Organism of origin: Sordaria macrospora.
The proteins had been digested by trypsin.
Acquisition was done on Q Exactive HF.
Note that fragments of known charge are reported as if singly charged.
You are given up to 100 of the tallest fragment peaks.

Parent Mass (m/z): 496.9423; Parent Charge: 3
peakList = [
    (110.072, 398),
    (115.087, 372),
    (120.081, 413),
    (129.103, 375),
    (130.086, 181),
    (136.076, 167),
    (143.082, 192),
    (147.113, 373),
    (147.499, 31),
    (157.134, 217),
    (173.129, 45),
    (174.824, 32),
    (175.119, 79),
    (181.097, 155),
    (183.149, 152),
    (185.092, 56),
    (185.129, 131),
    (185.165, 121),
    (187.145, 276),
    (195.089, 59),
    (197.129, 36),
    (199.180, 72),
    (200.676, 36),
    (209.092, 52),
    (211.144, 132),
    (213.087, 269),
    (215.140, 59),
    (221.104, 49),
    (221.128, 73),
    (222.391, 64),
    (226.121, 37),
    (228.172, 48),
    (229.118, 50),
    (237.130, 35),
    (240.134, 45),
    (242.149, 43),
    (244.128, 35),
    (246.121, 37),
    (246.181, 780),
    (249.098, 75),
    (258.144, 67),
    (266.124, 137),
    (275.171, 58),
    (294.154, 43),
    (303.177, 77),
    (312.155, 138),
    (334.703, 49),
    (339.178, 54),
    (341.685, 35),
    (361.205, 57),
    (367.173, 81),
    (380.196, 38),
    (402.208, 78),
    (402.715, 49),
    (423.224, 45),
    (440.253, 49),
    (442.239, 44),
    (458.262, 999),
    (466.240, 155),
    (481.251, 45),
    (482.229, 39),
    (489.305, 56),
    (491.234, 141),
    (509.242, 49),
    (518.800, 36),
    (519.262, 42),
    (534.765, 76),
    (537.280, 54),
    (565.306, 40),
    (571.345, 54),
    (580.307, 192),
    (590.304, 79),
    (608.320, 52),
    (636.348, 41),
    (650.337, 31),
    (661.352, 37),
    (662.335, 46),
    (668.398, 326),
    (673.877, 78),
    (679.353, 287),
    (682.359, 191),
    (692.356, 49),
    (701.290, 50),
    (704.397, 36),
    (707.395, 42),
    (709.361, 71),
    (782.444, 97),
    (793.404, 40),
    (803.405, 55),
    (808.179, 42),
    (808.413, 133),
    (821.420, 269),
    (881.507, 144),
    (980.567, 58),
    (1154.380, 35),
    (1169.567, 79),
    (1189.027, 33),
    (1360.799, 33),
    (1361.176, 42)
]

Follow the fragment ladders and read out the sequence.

Charge 3+ and m/z 496.9423 put the neutral mass of the precursor at 1487.805 Da.

y ladder (C-terminus first), start = water + proton (19.018):
y1 147.113: +128.095 = K
y2 246.181: +99.068 = V
y3 361.205: +115.024 = D
y4 458.262: +97.057 = P
y5 571.345: +113.083 = L/I
y6 668.398: +97.053 = P
y7 782.444: +114.046 = N
y8 881.507: +99.063 = V
y9 980.567: +99.060 = V
From the end of the y ladder to the whole peptide (MH+): 508.25 = a gap that this step does not resolve

b series, read from the N-terminus, beginning at a proton (1.007):
b2 143.082: +142.075 = maybe A + A
b3 244.128: +101.046 = T
b? 509.242: +265.114 = maybe H + Q; order not shown
b? 608.320: +99.078 = V
b? 707.395: +99.075 = V
b? 821.420: +114.025 = N

Combined: {142.075}T{265.114}VVNPLPDVK. These steps give only the mass of each gap. Any L could be I.

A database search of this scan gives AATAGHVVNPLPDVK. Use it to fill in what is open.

The gap of 142.075 is AA, calculated 142.074.
The gap of 265.114 is AGH, calculated 265.117.
The peptide's calculated mass is 1487.810 Da.

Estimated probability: 0.99
Annotation:
ion	m/z
H immonium	110.072
a2	115.087
y1-H2O	129.103
y1-NH3	130.086
b2	143.082
y1	147.113
int. PL-CO	183.149
int. PD-CO	185.092
int. GH	195.089
int. PL	211.144
int. PD	213.087
b3-H2O	226.121
y2-H2O	228.172
b3	244.128
b6-H2O++	246.121
y2	246.181
int. AGH	266.124
int. GHV	294.154
int. PDV	312.155
y6++	334.703
y3	361.205
int. TAGH	367.173
b9-H2O++	402.208
int. PLPD	423.224
y4-H2O	440.253
y4	458.262
a6	481.251
b6-H2O	491.234
b6	509.242
y5	571.345
b7-H2O	590.304
b7	608.320
y6	668.398
y13++	673.877
b8	707.395
y7	782.444
b9-H2O	803.405
b9	821.420
y8	881.507
y9	980.567